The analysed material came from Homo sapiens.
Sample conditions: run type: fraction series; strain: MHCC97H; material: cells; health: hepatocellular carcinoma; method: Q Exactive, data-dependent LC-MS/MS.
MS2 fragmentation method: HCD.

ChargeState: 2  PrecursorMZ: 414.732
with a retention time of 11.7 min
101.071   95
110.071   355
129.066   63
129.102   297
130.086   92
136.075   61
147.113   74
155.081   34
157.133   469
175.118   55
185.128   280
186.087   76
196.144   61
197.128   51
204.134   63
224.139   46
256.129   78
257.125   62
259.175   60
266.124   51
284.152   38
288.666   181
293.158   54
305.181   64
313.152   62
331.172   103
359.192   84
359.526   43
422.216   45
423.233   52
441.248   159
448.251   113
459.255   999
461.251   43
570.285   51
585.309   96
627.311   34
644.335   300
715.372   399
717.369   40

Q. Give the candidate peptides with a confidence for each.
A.
  IAGQPGTGK 99%

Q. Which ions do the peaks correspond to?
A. 459.255 [y5] | 157.133 [a2] | 715.372 [y8] | 644.335 [y7] | 129.102 [y1-H2O] | 185.128 [b2] | 441.248 [y5-H2O] | 101.071 [imm. Q] | 130.086 [y1-NH3] | 256.129 [internal PGT] | 186.087 [internal GQ] | 147.113 [y1] | 305.181 [y3] | 204.134 [y2] | 129.066 [internal AG] | 257.125 [internal AGQ] | 313.152 [internal PGTG] | 570.285 [y6-NH3] | 224.139 [b3-H2O] | 155.081 [internal PG] | 627.311 [y7-NH3]

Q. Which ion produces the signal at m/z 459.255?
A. You are looking at y5 at m/z 459.255, which corresponds to the last 5 residues (PGTGK), charge 1+.

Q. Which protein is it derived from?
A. RuvB-like 2 (RUVBL2, Q9Y230), residues 75 to 83.

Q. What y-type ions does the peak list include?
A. y1, y2, y3, y5, y7 and y8.

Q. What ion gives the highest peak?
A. m/z: 459.255 | Ion: y5 | Description: the last 5 residues (PGTGK), charge 1+